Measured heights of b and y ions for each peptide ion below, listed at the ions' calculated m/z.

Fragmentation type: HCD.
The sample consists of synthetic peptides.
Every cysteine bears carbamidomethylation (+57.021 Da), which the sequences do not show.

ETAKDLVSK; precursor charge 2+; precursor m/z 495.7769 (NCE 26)
(844.44, 280) b(8) | (760.46, 629) y(7) | (757.41, 370) b(7) | (689.42, 260) y(6) | (561.32, 340) y(5) |
(545.26, 150) b(5) | (446.30, 210) y(4) | (431.26, 699) y(8)++ | (380.73, 250) y(7)++ | (345.21, 160) y(6)++ |
(333.21, 150) y(3) | (234.14, 999) y(2) | (231.10, 240) b(2) | (147.11, 619) y(1)

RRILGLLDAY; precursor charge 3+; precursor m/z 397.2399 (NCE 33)
(709.48, 30) b(6) | (596.40, 10) b(5) | (504.82, 40) b(9)++ | (469.30, 999) b(8)++ | (411.79, 90) b(7)++ |
(355.25, 140) b(6)++ | (298.70, 40) b(5)++ | (253.12, 20) y(2) | (182.08, 210) y(1)

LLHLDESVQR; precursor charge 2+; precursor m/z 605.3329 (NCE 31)
(983.49, 120) y(8) | (846.43, 350) y(7) | (733.35, 300) y(6) | (618.32, 90) y(5) | (592.35, 20) b(5) |
(548.79, 100) y(9)++ | (492.25, 999) y(8)++ | (489.28, 40) y(4) | (477.32, 40) b(4) | (364.23, 280) b(3) |
(227.18, 10) b(2) | (175.12, 50) y(1)

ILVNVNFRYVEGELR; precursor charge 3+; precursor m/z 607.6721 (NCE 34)
(865.44, 20) y(7) | (854.46, 310) y(14)++ | (797.92, 999) y(13)++ | (748.39, 450) y(12)++ | (702.38, 20) y(6) |
(691.36, 100) y(11)++ | (641.83, 110) y(10)++ | (603.31, 30) y(5) | (584.81, 30) y(9)++ | (474.27, 60) y(4) |
(288.20, 60) y(2) | (227.18, 210) b(2) | (175.12, 100) y(1)

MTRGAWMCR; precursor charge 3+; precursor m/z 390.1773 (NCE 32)
(780.33, 250) y(6) | (723.31, 30) y(5) | (703.33, 180) b(6) | (652.27, 170) y(4) | (519.24, 999) y(8)++ |
(517.26, 270) b(5) | (468.72, 140) y(7)++ | (466.19, 879) y(3) | (446.22, 100) b(4) | (389.20, 60) b(3) |
(335.15, 599) y(2) | (233.60, 20) y(3)++ | (233.10, 30) b(2) | (175.12, 519) y(1)

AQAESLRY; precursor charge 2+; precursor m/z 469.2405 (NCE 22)
(756.40, 20) b(7) | (738.38, 999) y(6) | (667.34, 200) y(5) | (538.30, 110) y(4) | (451.27, 20) y(3) |
(433.72, 60) y(7)++ | (400.18, 20) b(4) | (378.70, 20) b(7)++ | (338.18, 30) y(2) | (271.14, 90) b(3) |
(200.10, 420) b(2) | (182.08, 30) y(1)

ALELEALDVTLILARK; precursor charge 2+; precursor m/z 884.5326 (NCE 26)
(1583.94, 20) y(14) | (1454.89, 130) y(13) | (1341.81, 470) y(12) | (1281.73, 60) b(12) | (1212.77, 889) y(11) |
(1168.65, 30) b(11) | (1141.73, 679) y(10) | (1055.56, 70) b(10) | (1028.65, 999) y(9) | (954.51, 180) b(9) |
(913.62, 609) y(8) | (855.45, 270) b(8) | (849.01, 70) y(15)++ | (814.55, 679) y(7) | (792.47, 470) y(14)++ |
(740.42, 290) b(7) | (727.95, 519) y(13)++ | (713.50, 220) y(6) | (671.41, 120) y(12)++ | (627.33, 669) b(6) |
(606.89, 80) y(11)++ | (600.42, 270) y(5) | (556.30, 390) b(5) | (487.34, 450) y(4) | (427.26, 310) b(4) |
(374.25, 200) y(3) | (314.17, 669) b(3) | (303.21, 110) y(2) | (185.13, 320) b(2) | (147.11, 20) y(1)

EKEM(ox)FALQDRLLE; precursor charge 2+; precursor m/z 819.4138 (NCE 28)
(1380.68, 450) y(11) | (1251.64, 310) y(10) | (1104.60, 659) y(9) | (957.54, 739) y(8) | (886.50, 699) y(7) |
(865.41, 160) b(7) | (773.42, 549) y(6) | (754.89, 400) y(12)++ | (745.89, 999) b(12)++ | (689.35, 539) b(11)++ |
(645.36, 360) y(5) | (632.80, 160) b(10)++ | (530.33, 390) y(4) | (387.19, 330) b(3) | (261.14, 120) y(2) |
(148.06, 529) y(1)

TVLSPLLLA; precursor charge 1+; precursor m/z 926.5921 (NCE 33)
(724.46, 220) b(7) | (611.38, 470) b(6) | (526.36, 999) y(5) | (498.29, 200) b(5) | (401.24, 480) b(4) |
(316.22, 130) y(3) | (314.21, 300) b(3) | (201.12, 679) b(2)